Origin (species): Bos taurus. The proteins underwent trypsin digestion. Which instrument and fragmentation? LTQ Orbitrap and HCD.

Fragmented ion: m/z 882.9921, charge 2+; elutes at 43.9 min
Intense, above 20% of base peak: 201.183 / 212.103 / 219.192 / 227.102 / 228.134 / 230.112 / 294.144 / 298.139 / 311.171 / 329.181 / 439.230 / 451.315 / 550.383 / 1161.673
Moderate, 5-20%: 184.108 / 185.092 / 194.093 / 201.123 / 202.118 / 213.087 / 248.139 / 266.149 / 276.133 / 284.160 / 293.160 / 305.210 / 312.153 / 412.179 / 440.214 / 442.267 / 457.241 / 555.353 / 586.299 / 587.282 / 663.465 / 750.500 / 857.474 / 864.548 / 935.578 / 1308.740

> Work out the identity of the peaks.
451.315 is y1 +K(+304.21); 550.383 is y2 +V; 663.465 is y3 +L; 750.500 is y4 +S; 864.548 is y5 +N; 935.578 is y6 +A; 1161.673 is y8 +PE; 1308.740 is y9 +F; 230.112 is b2 +QT; 329.181 is b3 +V; 457.241 is b4 +Q; 212.103 is b2-18; 213.087 is b2-17; 311.171 is b3-18; 312.153 is b3-17; 439.230 is b4-18; 440.214 is b4-17; 586.299 is b5-18; 587.282 is b5-17; 202.118 is a2; 201.123 is internal TV; 227.102 is internal PE; 228.134 is internal VQ; 248.139 is internal QF-28; 276.133 is internal QF; 298.139 is internal PEA; 412.179 is internal PEAN; 305.210 is tag ion

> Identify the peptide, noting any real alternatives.
QTVQFPEANSLVK(+304.21) - high, 99%

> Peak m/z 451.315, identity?
m/z 451.315 is due to y1, that is, the last residue (K), charge 1+.

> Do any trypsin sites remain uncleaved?
Count: 0.

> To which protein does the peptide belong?
C1QC protein (C1QC, Q1RMH5), residues 156 to 168 (shared; other genes: 1).

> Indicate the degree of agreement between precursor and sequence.
From the calculated m/z, 882.9935, an error of -1.6 ppm follows.